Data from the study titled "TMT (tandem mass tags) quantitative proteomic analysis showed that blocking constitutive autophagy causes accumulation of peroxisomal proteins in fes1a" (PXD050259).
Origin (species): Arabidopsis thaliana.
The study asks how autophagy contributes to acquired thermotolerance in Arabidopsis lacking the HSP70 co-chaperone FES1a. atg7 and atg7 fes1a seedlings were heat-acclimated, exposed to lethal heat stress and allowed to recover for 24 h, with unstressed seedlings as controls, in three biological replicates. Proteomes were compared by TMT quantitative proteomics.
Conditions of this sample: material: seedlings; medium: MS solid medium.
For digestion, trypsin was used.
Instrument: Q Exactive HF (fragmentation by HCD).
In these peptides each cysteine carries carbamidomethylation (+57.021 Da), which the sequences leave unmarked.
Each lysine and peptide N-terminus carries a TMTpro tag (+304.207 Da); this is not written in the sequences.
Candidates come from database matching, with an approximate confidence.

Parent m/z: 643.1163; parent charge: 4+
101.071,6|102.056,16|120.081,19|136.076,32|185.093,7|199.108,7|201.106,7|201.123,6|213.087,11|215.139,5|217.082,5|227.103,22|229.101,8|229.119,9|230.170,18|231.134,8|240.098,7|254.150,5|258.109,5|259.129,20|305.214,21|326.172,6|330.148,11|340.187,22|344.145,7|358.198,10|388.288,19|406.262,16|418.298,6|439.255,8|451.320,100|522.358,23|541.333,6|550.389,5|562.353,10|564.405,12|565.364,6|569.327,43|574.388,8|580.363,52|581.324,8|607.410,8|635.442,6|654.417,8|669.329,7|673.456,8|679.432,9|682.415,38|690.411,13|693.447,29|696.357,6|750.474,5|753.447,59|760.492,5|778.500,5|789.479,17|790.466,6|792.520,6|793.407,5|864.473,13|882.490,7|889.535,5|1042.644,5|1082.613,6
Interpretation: TYIAPMTPELVEQVIEK (0.99)
Mods: only the fixed ones
Chemical formula: C105[13C]14H195N21[15N]4O34S
Error: -0.4 ppm
Bond coverage: 8 of 16
Peaks accounted for: y1 +K at 451.32; y2 +E at 580.36; y3 +I at 693.45; y4 +V at 792.52; b1 +T at 406.26; b2 +Y at 569.33; b3 +I at 682.42; b4 +A at 753.45; y2-H2O at 562.35; a2 at 541.33; a3 at 654.42; internal-TP at 199.11; internal-PM-CO at 201.11; internal-VE-CO at 201.12; internal-PE at 227.10; internal-PM at 229.10; internal-VE at 229.12; internal-EQ-H2O at 240.10; internal-EQ at 258.11; internal-PMT at 330.15; internal-PEL at 340.19; internal-PELV at 439.26; internal-PMTPEL at 669.33; internal-PELVEQ at 696.36; immonium Q at 101.07; immonium E at 102.06; immonium Y at 136.08; cleaved tag at 305.21